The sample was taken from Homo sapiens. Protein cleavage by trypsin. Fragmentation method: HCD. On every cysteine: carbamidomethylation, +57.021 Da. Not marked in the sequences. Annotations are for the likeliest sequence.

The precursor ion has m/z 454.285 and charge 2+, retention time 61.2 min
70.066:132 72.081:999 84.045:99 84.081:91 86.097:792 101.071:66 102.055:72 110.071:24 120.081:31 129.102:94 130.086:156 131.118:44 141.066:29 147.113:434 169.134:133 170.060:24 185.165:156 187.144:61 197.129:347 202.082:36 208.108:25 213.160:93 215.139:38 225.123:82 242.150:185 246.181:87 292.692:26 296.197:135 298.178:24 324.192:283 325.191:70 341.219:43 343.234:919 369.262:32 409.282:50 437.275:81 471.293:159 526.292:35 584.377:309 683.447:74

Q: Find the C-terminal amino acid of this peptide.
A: It is lysine (K).

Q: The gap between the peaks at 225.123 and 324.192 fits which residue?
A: The interval measures 99.069 and matches valine (V), residue mass 99.068.

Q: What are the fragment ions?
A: immonium P = 70.066, immonium V = 72.081, a1 = 84.045, immonium K-NH3 = 84.081, immonium L/I = 86.097, immonium Q = 101.071, y1-H2O = 129.102, y1-NH3 = 130.086, y1 = 147.113, internal LV-CO = 185.165, a2 = 197.129, internal LV = 213.160, b2 = 225.123, internal LQ = 242.150, y2 = 246.181, y5 2+ = 292.692, a3 = 296.197, b3 = 324.192, internal VLQ = 341.219, y3 = 343.234, a4 = 409.282, b4 = 437.275, y4 = 471.293, y5 = 584.377, y6 = 683.447

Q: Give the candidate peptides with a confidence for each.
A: [Gln->pyro-Glu]-QLVLQPVK - 0.99

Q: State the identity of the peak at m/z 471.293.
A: At m/z 471.293 the ion is y4, which denotes the last 4 residues (QPVK), charge 1+.

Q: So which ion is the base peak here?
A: m/z 72.081: immonium V, the immonium ion of valine.

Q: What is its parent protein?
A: Chromodomain-helicase-DNA-binding protein 8 (CHD8, Q9HCK8), residues 247 to 254.

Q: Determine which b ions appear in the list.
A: b2, b3 and b4.